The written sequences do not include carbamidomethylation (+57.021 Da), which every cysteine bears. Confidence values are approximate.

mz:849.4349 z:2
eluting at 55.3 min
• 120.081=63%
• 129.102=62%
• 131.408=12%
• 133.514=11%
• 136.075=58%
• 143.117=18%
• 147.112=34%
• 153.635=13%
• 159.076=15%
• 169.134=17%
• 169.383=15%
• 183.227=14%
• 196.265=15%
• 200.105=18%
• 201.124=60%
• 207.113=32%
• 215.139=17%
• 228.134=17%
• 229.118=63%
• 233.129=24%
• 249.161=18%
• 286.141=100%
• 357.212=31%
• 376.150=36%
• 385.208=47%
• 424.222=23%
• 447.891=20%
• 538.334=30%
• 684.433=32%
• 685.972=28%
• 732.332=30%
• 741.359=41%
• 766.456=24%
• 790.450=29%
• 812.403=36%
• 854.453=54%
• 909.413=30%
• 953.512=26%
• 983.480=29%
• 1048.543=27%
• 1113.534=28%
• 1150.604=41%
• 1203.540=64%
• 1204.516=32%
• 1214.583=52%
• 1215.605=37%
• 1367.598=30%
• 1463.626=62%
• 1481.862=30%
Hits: {"DIGVVTCVLGM(ox)INYK": 0.99}
Modified residues: oxidation on M11
Chemical formula: C74H124N18O23S2
Mass error: +1.4 ppm
Intensity explained: 43%
Source protein: Amidase, hydantoinase/carbamoylase family (ANACAC_02958, B0MHJ6)
Protein positions: 206-220
Labelled peaks:
129.102 y1-H2O
136.075 Y immonium
147.112 y1
201.124 a2
229.118 b2
286.141 b3
357.212 a4
385.208 b4
424.222 y3
741.359 y6
790.450 y7-CH4SO
854.453 y7
953.512 y8
1113.534 y9
1214.583 y10

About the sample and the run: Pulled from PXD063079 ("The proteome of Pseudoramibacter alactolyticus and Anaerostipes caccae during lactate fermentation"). Species listed for the study: Anaerostipes caccae and Pseudoramibacter alactolyticus. Sample details: material: cells; time: mid-exponential phase. Proteolysis was carried out with trypsin. Spectra from Q Exactive, fragmentation method HCD.